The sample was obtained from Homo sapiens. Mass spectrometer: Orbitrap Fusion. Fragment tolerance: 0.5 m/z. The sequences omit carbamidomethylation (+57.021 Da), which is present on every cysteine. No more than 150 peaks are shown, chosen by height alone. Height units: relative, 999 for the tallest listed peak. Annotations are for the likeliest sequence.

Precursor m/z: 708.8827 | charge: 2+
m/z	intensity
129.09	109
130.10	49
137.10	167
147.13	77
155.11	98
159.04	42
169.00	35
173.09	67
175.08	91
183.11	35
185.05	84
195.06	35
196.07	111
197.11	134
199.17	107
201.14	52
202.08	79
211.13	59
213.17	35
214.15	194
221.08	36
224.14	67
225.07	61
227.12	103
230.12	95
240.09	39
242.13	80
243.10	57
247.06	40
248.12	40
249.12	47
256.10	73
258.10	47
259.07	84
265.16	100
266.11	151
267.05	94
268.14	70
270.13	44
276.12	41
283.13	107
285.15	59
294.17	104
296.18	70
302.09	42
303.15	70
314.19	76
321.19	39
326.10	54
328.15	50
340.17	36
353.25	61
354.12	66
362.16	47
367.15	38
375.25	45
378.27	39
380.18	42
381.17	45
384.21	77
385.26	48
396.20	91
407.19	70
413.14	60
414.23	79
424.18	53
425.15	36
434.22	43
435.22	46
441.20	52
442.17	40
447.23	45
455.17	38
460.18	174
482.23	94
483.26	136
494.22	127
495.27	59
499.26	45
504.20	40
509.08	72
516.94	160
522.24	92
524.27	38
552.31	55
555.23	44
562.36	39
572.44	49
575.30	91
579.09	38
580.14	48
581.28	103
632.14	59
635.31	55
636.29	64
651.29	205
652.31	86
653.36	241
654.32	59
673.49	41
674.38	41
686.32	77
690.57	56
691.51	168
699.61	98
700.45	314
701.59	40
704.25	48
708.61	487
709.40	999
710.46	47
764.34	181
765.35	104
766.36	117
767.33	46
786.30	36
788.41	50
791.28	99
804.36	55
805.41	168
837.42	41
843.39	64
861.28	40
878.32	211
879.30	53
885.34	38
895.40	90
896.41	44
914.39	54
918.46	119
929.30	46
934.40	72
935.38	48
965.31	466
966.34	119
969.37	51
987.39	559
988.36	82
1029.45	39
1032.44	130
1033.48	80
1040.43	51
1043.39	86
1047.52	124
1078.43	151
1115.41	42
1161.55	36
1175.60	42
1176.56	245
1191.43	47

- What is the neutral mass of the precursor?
  It is 1415.751 Da, since (m/z − 1.00728) × 2 gives that value.

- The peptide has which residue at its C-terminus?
  Lysine, written K.

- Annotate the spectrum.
  155.11 -> y1; 283.13 -> y2; 384.21 -> y3; 455.17 -> y4; 653.36 -> y6; 766.36 -> y7; 895.40 -> y8; 1032.44 -> y9; 1161.55 -> y10; 673.49 -> y12^2; 256.10 -> b3; 522.24 -> b5; 651.29 -> b6; 764.34 -> b7; 861.28 -> b8; 137.10 -> y1-H2O; 265.16 -> y2-H2O; 504.20 -> b5-H2O; 843.39 -> b8-H2O; 494.22 -> a5; 652.31 -> b6+i; 654.32 -> y6+i; 765.35 -> b7+i; 767.33 -> y7+i; 896.41 -> y8+i

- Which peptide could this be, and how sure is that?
  AAIEHELPTATQK[Label:13C(6)15N(2)]
Chance of being right: 0.99
Other contenders: n/a

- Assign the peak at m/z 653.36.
  Ion: y6. m/z: 653.36. Corresponds to the last 6 residues (PTATQK), charge 1+.